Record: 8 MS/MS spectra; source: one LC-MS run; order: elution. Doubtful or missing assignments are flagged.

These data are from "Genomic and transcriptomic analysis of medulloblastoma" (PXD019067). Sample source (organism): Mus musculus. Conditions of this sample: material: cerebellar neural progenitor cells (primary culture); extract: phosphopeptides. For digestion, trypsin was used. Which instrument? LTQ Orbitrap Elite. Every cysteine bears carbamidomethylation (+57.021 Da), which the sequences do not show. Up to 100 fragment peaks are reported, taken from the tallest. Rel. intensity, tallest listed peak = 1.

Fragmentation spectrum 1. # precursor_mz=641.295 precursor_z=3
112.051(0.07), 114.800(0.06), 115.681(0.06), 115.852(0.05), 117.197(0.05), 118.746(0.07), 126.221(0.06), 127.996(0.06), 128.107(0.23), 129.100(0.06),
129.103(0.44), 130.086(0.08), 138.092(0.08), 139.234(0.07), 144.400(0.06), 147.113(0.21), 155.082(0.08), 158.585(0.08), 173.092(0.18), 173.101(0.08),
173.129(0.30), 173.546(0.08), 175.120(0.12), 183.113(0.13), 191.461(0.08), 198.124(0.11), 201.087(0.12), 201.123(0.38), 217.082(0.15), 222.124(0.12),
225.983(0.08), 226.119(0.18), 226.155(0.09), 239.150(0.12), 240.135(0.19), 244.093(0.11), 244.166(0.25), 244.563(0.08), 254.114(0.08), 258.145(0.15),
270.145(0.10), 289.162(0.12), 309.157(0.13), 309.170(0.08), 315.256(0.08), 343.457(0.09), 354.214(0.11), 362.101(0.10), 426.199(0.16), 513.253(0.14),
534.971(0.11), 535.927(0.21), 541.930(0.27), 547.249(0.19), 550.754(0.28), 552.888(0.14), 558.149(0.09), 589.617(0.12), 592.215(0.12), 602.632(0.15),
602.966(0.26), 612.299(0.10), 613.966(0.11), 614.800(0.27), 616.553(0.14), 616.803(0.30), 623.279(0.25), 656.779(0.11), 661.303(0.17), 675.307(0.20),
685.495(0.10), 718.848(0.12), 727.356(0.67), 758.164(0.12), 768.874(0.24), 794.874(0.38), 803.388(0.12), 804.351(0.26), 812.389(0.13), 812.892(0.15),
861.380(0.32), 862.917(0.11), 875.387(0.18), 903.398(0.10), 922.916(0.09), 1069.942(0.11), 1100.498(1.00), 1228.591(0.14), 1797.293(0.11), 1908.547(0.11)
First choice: VTST[Phospho]PQKPQAEQEENR [95%]
Intensity explained: 40%
Fragment ions: 175.12 y(1); 289.16 y(2); 547.25 y(4); 675.31 y(5); 804.35 y(6); 875.39 y(7); 1100.50 y(9); 550.75 y(9)^2; 1228.59 y(10); 614.80 y(10)^2; 727.36 y(12)^2; 861.38 y(14)^2; 201.12 b(2); 718.85 y(12)-NH3^2; 768.87 y(13)-H3PO4^2; 812.39 y(14)-H3PO4^2; 862.92 y(15)-H3PO4^2; 903.40 y(15)-NH3^2; 183.11 b(2)-H2O; 270.15 b(3)-H2O; 173.13 a(2); 354.21 internal-PQK; 426.20 internal-PQAE; 812.89 y(14)-H3PO4^2 M+1

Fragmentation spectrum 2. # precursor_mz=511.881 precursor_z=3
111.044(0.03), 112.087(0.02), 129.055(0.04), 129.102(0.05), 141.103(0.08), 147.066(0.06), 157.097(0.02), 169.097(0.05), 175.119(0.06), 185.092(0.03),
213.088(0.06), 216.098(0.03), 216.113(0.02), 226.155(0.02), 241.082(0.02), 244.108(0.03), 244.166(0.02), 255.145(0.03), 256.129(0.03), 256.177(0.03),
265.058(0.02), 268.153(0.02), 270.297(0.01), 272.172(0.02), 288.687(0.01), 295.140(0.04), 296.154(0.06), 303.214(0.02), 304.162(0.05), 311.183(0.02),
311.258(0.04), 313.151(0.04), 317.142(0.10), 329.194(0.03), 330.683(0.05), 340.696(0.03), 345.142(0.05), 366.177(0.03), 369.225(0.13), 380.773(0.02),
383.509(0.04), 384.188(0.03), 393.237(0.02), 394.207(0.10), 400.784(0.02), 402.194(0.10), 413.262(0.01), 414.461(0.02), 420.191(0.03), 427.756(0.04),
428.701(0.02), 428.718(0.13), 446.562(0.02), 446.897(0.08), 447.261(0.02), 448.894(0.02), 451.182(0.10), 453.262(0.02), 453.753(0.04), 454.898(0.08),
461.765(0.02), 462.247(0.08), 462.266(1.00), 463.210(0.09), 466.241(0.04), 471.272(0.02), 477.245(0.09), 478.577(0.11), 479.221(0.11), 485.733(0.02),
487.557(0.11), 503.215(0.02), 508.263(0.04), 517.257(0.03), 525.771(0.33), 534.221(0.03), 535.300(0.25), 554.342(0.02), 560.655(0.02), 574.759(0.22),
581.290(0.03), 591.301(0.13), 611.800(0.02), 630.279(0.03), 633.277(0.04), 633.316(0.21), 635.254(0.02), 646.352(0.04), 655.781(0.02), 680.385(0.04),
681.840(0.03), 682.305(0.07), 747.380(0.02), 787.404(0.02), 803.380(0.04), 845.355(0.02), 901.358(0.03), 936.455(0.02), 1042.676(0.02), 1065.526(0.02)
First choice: VRHDT[Phospho]PDPS[Phospho]PPR [99%]
Intensity explained: 24%
Fragment ions: 175.12 y(1); 272.17 y(2); 369.23 y(3); 633.28 y(5); 317.14 y(5)^2; 845.36 y(7); 256.18 b(2); 393.24 b(3); 508.26 b(4); 345.14 b(5)^2; 901.36 b(7); 451.18 b(7)^2; 255.15 y(2)-NH3; 535.30 y(5)-H3PO4; 268.15 y(5)-H3PO4^2; 747.38 y(7)-H3PO4; 591.30 b(5)-H3PO4; 296.15 b(5)-H3PO4^2; 803.38 b(7)-H3PO4; 402.19 b(7)-H3PO4^2; 534.22 b(9)-H3PO4^2; 479.22 p-H3PO4^3; 112.09 imm(R-NH3)

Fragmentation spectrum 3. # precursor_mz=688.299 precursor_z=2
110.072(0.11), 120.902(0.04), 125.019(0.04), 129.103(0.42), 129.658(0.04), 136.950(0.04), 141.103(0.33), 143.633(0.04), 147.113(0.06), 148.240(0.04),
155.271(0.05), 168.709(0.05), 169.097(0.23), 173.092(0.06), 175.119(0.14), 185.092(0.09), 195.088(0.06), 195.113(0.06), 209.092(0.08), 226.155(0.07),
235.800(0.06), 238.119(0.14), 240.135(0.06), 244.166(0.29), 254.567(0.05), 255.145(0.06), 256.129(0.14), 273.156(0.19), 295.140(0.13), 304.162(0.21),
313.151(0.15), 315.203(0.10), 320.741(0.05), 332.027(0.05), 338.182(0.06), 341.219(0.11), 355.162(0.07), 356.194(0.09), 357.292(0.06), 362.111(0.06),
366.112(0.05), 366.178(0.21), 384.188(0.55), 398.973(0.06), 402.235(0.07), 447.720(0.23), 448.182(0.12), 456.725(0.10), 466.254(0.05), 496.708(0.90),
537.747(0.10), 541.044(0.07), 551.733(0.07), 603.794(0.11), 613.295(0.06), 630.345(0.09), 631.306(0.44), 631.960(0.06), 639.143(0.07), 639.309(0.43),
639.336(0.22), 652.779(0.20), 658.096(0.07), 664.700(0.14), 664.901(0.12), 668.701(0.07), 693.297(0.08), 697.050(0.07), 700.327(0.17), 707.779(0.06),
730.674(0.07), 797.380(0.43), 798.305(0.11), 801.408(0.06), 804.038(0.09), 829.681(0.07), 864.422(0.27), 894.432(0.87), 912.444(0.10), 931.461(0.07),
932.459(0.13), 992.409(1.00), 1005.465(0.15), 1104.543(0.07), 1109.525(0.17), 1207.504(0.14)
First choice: APSQPPS[Phospho]PTEER [99%]
Intensity explained: 61%
Fragment ions: 175.12 y(1); 304.16 y(2); 631.31 y(5); 798.31 y(6); 448.18 y(7)^2; 992.41 y(8); 496.71 y(8)^2; 1207.50 y(10); 652.78 y(11)^2; 169.10 b(2); 256.13 b(3); 384.19 b(4); 613.30 y(5)-H2O; 700.33 y(6)-H3PO4; 797.38 y(7)-H3PO4; 894.43 y(8)-H3PO4; 447.72 y(8)-H3PO4^2; 551.73 y(9)-H2O^2; 1109.53 y(10)-H3PO4; 603.79 y(11)-H3PO4^2; 238.12 b(3)-H2O; 366.18 b(4)-H2O; 141.10 a(2); 356.19 a(4); 639.31 p-H3PO4^2; 185.09 internal-PS; 195.11 internal-PP; 295.14 internal-PSQ-H2O; 313.15 internal-PSQ; 362.11 internal-PPS[Phospho]

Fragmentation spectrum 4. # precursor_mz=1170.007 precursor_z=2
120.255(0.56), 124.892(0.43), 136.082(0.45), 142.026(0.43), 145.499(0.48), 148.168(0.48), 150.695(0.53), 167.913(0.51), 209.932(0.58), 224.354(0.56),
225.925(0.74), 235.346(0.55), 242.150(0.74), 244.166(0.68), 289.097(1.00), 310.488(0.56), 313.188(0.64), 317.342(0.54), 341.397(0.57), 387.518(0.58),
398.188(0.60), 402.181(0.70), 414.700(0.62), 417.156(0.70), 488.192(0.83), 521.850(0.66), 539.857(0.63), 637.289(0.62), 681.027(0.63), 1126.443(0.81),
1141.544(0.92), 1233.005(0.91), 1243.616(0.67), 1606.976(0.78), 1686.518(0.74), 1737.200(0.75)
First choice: IQCQAQQENLSGNNDEVS[Phospho]PK [90%]
Intensity explained: 19%
Fragment ions: 244.17 y(2); 1126.44 y(10); 242.15 b(2); 402.18 b(3); 313.19 y(3)-H3PO4; 1141.54 y(11)-H3PO4

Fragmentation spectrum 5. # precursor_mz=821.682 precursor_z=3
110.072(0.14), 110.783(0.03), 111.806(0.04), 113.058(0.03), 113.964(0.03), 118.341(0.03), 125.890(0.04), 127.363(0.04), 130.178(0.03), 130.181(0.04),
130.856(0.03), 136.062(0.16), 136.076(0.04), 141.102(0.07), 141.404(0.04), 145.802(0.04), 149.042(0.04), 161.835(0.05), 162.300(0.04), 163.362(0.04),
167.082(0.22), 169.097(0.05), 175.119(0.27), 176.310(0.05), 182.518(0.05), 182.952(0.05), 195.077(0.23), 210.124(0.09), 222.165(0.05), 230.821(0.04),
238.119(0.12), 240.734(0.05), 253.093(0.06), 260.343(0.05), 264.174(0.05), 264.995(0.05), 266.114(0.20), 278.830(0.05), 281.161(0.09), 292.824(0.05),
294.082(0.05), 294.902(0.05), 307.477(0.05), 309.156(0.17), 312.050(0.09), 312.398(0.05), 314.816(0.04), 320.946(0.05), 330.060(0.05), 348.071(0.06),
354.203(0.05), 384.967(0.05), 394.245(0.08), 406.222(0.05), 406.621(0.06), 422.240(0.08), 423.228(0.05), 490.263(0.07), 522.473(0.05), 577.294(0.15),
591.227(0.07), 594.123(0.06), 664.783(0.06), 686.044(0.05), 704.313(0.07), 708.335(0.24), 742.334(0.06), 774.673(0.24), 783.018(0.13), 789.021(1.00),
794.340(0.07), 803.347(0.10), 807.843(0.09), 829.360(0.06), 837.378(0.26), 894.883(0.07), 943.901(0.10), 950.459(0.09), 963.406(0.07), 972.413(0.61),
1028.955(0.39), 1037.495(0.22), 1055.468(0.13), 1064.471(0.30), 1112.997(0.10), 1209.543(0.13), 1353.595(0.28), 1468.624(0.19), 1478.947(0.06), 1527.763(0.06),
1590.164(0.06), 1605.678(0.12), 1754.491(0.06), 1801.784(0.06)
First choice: AS[Phospho]PALGSGHHDGSGDSLEMSSLDR [99%]
Intensity explained: 59%
Fragment ions: 175.12 y(1); 490.26 y(4); 577.29 y(5); 708.34 y(6); 837.38 y(7); 950.46 y(8); 1037.50 y(9); 1209.54 y(11); 1353.60 y(13); 1468.62 y(14); 1605.68 y(15); 803.35 y(15)^2; 943.90 y(18)^2; 972.41 y(19)^2; 1028.96 y(20)^2; 1064.47 y(21)^2; 1113.00 y(22)^2; 742.33 y(22)^3; 794.34 y(15)-H2O^2; 963.41 y(19)-H2O^2; 1055.47 y(21)-H2O^2; 238.12 b(3)-H3PO4; 309.16 b(4)-H3PO4; 422.24 b(5)-H3PO4; 664.78 b(15)-H3PO4^2; 829.36 b(18)-H3PO4^2; 894.88 b(19)-H3PO4^2; 789.02 p-H3PO4^3; 141.10 internal-PA-CO; 169.10 internal-PA; 253.09 internal-HD; 110.07 imm(H)

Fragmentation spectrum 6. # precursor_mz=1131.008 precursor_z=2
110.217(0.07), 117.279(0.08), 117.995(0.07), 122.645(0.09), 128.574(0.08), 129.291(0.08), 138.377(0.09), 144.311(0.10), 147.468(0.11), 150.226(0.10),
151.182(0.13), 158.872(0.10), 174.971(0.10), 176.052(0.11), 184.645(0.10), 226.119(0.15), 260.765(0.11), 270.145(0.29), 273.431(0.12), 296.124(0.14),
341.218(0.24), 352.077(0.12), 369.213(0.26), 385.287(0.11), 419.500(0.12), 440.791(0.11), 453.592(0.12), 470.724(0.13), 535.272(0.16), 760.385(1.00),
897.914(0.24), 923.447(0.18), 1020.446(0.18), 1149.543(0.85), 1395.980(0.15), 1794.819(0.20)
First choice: TVS[Phospho]VPSEGQFPEYPQEGTTK [60%]; alternatively T[Phospho]VSVPSEGQFPEYPQEGTTK [30%]
Localization is not certain.
Fragment ions (first sequence): 535.27 y(5); 760.39 y(7); 923.45 y(8); 1149.54 y(10); 1794.82 y(16); 897.91 y(16)^2; 270.15 b(3)-H3PO4; 369.21 b(4)-H3PO4; 226.12 internal-PQ

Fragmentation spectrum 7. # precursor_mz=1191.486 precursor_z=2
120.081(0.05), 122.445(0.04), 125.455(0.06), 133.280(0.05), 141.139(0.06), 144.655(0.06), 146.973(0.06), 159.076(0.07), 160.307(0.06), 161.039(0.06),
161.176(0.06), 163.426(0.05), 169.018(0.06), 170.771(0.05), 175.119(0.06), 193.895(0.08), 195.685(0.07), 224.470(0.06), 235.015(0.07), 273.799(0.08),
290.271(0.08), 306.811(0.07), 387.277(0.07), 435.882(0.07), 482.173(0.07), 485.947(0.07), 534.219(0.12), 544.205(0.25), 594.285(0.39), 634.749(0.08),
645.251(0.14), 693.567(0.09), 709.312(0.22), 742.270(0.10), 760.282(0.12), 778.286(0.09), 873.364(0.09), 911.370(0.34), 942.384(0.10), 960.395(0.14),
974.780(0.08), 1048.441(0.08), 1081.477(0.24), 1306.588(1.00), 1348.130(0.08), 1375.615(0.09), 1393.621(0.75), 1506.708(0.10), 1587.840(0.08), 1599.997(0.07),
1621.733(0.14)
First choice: DTTS[Phospho]FEDISPQGISDDSSTGSR [50%]; alternatively DTT[Phospho]SFEDISPQGISDDSSTGSR [20%]; alternatively DT[Phospho]TSFEDISPQGISDDSSTGSR [15%]
Localization is not certain.
Fragment ions (first sequence): 175.12 y(1); 594.29 y(6); 709.31 y(7); 911.37 y(9); 1081.48 y(11); 1306.59 y(13); 1393.62 y(14); 1506.71 y(15); 1621.73 y(16); 1375.62 y(14)-H2O; 534.22 b(5)-H3PO4; 778.29 b(7)-H3PO4; 159.08 internal-TG; 120.08 imm(F)

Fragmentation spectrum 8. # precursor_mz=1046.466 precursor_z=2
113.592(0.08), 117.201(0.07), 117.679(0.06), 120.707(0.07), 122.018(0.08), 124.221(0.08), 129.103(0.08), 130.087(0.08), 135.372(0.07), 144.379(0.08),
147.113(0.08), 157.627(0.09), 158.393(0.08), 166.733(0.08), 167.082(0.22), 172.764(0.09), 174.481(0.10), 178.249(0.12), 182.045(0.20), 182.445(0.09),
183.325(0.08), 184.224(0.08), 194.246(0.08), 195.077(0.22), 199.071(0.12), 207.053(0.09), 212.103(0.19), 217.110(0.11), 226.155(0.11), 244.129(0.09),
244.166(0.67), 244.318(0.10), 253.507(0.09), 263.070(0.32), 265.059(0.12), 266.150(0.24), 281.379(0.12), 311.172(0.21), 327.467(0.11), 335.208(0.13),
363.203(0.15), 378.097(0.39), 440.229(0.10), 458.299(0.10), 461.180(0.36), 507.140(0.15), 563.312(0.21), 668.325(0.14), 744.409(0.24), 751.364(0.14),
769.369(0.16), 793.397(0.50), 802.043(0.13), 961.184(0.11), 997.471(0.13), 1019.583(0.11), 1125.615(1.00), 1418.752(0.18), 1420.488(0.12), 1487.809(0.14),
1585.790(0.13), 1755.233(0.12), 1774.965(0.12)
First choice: DM[Oxidation]DEPS[Phospho]PVPNVEEVTLPK [90%]
Intensity explained: 54%
Fragment ions: 147.11 y(1); 244.17 y(2); 458.30 y(4); 1125.62 y(10); 563.31 y(10)^2; 1585.79 y(14); 793.40 y(14)^2; 263.07 b(2); 378.10 b(3); 507.14 b(4); 129.10 y(1)-H2O; 130.09 y(1)-NH3; 226.16 y(2)-H2O; 1487.81 y(14)-H3PO4; 744.41 y(14)-H3PO4^2; 199.07 b(2)-CH4SO; 997.47 p-H3PO4^2; 212.10 internal-PN; 265.06 internal-PS[Phospho]; 311.17 internal-VPN; 461.18 internal-PS[Phospho]PV; 668.33 internal-PNVEEV